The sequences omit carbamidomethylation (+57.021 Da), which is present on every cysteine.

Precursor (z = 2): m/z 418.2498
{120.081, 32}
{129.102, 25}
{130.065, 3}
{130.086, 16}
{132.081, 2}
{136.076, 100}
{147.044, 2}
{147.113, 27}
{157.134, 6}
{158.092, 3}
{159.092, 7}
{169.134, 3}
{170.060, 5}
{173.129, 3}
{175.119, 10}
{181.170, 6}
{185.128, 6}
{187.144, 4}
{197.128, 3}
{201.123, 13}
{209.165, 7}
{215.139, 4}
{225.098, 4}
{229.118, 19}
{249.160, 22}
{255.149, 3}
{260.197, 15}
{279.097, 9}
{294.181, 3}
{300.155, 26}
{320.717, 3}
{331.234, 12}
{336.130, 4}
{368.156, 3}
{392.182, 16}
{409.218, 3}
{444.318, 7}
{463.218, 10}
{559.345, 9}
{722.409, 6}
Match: LYDIAIK
ID confidence: secure
Elemental formula: C40H66N8O11
Error: -0.1 ppm
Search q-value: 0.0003
Organism: Treponema denticola
Stretches of unproven order: none
Annotation: 129.102 y1-H2O | 130.086 y1-NH3 | 136.076 imm(Y) | 147.113 y1 | 157.134 internal-IA-CO | 185.128 internal-IA | 201.123 internal-DI-CO | 229.118 internal-DI | 249.160 a2 | 260.197 y2 | 279.097 internal-YD | 300.155 internal-DIA | 331.234 y3 | 392.182 b3 | 444.318 y4 | 463.218 internal-YDIA | 559.345 y5 | 722.409 y6

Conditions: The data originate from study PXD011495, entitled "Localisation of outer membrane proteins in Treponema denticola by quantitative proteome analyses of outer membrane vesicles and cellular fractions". Origin (species): Treponema denticola ATCC 35405. Sample details: strain: ATCC 35405. The enzyme used for digestion was trypsin. Analysis was carried out on Q Exactive.